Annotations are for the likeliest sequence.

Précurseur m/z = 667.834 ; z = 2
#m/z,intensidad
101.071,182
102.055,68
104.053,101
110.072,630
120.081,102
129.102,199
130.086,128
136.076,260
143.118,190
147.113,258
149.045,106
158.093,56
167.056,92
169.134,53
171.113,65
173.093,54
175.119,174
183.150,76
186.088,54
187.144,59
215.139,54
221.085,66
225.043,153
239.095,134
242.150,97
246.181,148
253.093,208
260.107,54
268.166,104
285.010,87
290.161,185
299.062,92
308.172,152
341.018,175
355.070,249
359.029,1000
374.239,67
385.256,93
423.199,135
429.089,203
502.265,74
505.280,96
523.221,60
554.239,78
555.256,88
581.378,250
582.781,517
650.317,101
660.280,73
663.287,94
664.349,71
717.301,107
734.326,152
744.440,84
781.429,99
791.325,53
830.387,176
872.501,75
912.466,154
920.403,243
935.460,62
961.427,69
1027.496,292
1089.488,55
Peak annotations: y1+ +K = 147.113, y2+ +V = 246.181, y3+ +Q = 374.239, y4+ +M = 505.280, y6+ +YL = 781.429, y7+ +M = 912.466, y8+ +D = 1027.496, y9++ +H = 582.781, b2+ +GI = 171.113, b3+ +H = 308.172, b4+ +D = 423.199, b5+ +M = 554.239, b6+ +Y = 717.301, b7+ +L = 830.387, b8+ +M = 961.427, b9+ +Q = 1089.488, y1-H2O+ = 129.102, y1-NH3+ = 130.086, b3-H2O+ = 290.161, a2+ = 143.118, int(HD) = 253.093, int(MQ) = 260.107, int(DMYL) = 523.221, imm. Q = 101.071, imm. M = 104.053, imm. H = 110.072, imm. Y = 136.076
Peptide matches: {"GIHDMYLMQVK": "firm, 99%"}
Modified residues: none | Theoretical neutral mass: 1333.6523 Da | Cleavages seen: 9 of 10 | From protein: ABC transporter substrate-binding protein (H16_A3660, Q0K5K4) | Protein positions: 355-365 | Protein's organism: Cupriavidus necator | Precursor neutral mass: 1333.653 Da | Order taken from the database: G1-I2
Likely co-fragmented peptide: HLAGM[Oxidation]ASEGMEGAYPVPLR, charge 3, m/z 667.99; its peaks: y1+ = 175.119, y3+ = 385.256, y5+ = 581.378, y6+ = 744.440, y8+ = 872.501

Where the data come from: Material from Cupriavidus necator H16 was analysed. Sample details: strain: H16 (DSM 428); genome: GCA_000009285.2; material: whole cells; setting: chemostat steady state; medium: minimal medium, ammonium limitation (fructose carbon source); dilution rate: 0.25 per hour. Protease: trypsin. Mass spectrometer Q Exactive HF, fragmentation HCD.